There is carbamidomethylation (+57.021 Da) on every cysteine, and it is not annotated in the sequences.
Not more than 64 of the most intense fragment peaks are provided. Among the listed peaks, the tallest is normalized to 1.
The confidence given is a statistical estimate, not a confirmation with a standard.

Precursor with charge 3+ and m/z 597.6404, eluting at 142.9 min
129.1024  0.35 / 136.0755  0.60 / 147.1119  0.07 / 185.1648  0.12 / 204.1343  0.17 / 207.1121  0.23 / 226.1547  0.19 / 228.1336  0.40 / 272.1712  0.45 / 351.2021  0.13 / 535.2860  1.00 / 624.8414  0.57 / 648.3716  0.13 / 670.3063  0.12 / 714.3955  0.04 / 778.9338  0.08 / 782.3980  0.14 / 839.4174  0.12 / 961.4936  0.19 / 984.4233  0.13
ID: INAEDPKNNFLPSFGK, firm, 99%
PTMs: none; Chemical formula: C81H123N21O25; Theoretical neutral mass: 1789.8999 Da; Precursor error: -0.3 ppm; Intensity explained: 63%; Source protein: Biotin carboxylase (pycA, Q88C36); Position in protein: 337-352; Taxon: Pseudomonas putida; Measured neutral mass: 1789.899 Da
Identified fragments: y1-H2O = 129.1024 | y1 = 147.1119 | y2 = 204.1343 | int. PK = 226.1547 | b2 = 228.1336 | y3 = 351.2021 | y5 = 535.2860 | y11^2 = 624.8414 | y6 = 648.3716 | int. PKNNFL = 714.3955 | y14^2 = 782.3980 | y15^2 = 839.4174

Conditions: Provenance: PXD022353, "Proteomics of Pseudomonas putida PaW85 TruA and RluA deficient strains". The sample was taken from Pseudomonas putida KT2440. Sample details: strain: PaW85 (KT2440 isogenic); material: whole cells; genotype: truA deletion; medium: M9 glucose + casamino acids; time: mid-log phase. Cleaved with trypsin. The spectra were recorded on LTQ Orbitrap XL.